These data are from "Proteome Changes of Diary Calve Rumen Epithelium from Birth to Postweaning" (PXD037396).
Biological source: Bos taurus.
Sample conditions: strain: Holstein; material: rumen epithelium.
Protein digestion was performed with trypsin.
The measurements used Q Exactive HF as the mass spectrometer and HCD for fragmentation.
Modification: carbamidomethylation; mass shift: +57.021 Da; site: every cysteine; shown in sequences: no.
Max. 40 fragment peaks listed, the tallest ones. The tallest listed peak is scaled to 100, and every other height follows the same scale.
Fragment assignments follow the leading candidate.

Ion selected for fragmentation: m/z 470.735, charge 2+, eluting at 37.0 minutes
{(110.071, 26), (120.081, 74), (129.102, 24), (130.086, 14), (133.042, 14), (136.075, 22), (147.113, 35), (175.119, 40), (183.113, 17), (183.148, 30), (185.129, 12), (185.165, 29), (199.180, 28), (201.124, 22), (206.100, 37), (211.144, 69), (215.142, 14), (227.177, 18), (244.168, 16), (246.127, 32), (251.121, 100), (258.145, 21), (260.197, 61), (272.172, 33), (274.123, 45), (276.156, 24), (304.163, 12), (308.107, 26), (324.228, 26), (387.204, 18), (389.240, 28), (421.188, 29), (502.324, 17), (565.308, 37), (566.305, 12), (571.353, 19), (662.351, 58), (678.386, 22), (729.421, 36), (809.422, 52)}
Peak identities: 251.12 = a2 | 120.08 = immonium F | 662.35 = y5 | 809.42 = y6 | 147.11 = y1 | 421.19 = int FCL | 389.24 = y3 | 129.10 = y1-H2O | 276.16 = y2 | 258.15 = y2-H2O | 387.20 = int CLI | 502.32 = y4 | 130.09 = y1-NH3 | 133.04 = immonium C(cam)
Ranking: {"MFCLIEK": "very strong, 99%"}
Mods: only the fixed ones
Calculated monoisotopic mass: 939.4558 Da
Matched intensity: 41%
Backbone bonds with an ion: 6 of 6
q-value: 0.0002
Source protein: Interferon-induced GTP-binding protein Mx1 (MX1, P79135)
Order taken from the database: none